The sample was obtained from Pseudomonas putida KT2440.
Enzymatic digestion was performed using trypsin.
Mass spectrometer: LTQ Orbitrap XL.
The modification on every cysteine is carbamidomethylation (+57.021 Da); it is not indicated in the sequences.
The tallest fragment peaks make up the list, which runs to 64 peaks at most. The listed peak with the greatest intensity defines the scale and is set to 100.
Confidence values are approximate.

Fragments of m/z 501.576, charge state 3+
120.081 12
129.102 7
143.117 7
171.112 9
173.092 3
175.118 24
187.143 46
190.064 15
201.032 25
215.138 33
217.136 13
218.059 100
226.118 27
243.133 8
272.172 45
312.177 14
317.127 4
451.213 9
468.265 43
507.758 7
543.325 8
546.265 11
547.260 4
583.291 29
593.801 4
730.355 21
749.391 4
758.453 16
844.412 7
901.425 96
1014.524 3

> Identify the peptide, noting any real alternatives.
GCVATIGNFDGVHR
Confidence in the match: very strong

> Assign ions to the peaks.
b2: 218.059
y8: 901.425
internal TI-CO: 187.143
y4: 468.265
internal TI: 215.138
y5: 583.291
y1: 175.118
y6: 730.355
a2: 190.064
y2: 312.177
immonium F: 120.081
y8++: 451.213
internal VA: 171.112
y7: 844.412
y9++: 507.758
internal VA-CO: 143.117
b3: 317.127
y11++: 593.801
internal AT: 173.092

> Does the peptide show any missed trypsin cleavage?
No site was missed.